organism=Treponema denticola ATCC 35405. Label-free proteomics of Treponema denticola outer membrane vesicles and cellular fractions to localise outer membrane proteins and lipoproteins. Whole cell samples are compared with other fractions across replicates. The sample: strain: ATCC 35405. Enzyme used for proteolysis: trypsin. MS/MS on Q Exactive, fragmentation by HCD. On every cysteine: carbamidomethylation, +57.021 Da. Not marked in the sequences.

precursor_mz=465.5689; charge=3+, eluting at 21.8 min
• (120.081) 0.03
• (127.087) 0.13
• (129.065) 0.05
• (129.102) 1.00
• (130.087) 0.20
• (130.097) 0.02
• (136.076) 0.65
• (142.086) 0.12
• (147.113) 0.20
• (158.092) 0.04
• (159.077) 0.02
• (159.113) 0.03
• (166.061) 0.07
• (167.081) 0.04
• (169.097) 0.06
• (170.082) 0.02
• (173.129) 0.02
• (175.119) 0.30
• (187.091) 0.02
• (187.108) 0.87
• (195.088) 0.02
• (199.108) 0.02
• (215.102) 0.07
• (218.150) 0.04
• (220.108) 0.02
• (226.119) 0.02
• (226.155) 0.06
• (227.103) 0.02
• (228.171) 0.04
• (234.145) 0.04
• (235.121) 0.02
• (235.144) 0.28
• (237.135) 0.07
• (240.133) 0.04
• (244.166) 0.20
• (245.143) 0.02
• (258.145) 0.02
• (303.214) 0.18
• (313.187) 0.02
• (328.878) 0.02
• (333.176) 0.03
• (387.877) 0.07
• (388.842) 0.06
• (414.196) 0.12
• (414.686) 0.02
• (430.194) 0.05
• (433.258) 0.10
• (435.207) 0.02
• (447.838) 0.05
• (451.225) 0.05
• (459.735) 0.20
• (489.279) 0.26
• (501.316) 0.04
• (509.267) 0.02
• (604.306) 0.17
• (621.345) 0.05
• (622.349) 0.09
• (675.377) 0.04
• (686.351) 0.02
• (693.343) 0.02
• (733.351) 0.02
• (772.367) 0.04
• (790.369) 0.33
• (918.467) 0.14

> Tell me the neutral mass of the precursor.
1393.685 Da, the result of (m/z minus 1.00728) times 3.

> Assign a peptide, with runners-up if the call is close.
  DVYVKGEDGEKR (99%)

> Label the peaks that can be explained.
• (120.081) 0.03 [?]
• (127.087) 0.13 [?]
• (129.065) 0.05 [?]
• (129.102) 1.00 [?]
• (130.087) 0.20 [?]
• (130.097) 0.02 [?]
• (136.076) 0.65 [imm(Y)]
• (142.086) 0.12 [?]
• (147.113) 0.20 [?]
• (158.092) 0.04 [y1-NH3]
• (159.077) 0.02 [?]
• (159.113) 0.03 [?]
• (166.061) 0.07 [?]
• (167.081) 0.04 [?]
• (169.097) 0.06 [?]
• (170.082) 0.02 [?]
• (173.129) 0.02 [?]
• (175.119) 0.30 [y1]
• (187.091) 0.02 [?]
• (187.108) 0.87 [a2]
• (195.088) 0.02 [?]
• (199.108) 0.02 [?]
• (215.102) 0.07 [b2]
• (218.150) 0.04 [?]
• (220.108) 0.02 [?]
• (226.119) 0.02 [?]
• (226.155) 0.06 [?]
• (227.103) 0.02 [?]
• (228.171) 0.04 [internal-VK]
• (234.145) 0.04 [?]
• (235.121) 0.02 [?]
• (235.144) 0.28 [?]
• (237.135) 0.07 [?]
• (240.133) 0.04 [internal-EK-H2O]
• (244.166) 0.20 [?]
• (245.143) 0.02 [y4^2]
• (258.145) 0.02 [internal-EK]
• (303.214) 0.18 [y2]
• (313.187) 0.02 [?]
• (328.878) 0.02 [?]
• (333.176) 0.03 [?]
• (387.877) 0.07 [?]
• (388.842) 0.06 [?]
• (414.196) 0.12 [?]
• (414.686) 0.02 [?]
• (430.194) 0.05 [internal-KGED]
• (433.258) 0.10 [?]
• (435.207) 0.02 [?]
• (447.838) 0.05 [?]
• (451.225) 0.05 [y8-NH3^2]
• (459.735) 0.20 [y8^2]
• (489.279) 0.26 [y4]
• (501.316) 0.04 [?]
• (509.267) 0.02 [y9^2]
• (604.306) 0.17 [y5]
• (621.345) 0.05 [?]
• (622.349) 0.09 [?]
• (675.377) 0.04 [?]
• (686.351) 0.02 [?]
• (693.343) 0.02 [?]
• (733.351) 0.02 [y6]
• (772.367) 0.04 [y7-H2O]
• (790.369) 0.33 [y7]
• (918.467) 0.14 [y8]

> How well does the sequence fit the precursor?
The calculated m/z comes out at 465.5685, for an error of +0.8 ppm.

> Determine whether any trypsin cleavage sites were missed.
Yes, 2: after K5 and K11.

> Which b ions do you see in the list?
b2.

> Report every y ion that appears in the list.
y1, y2, y4, y5, y6, y7, y8 and y9.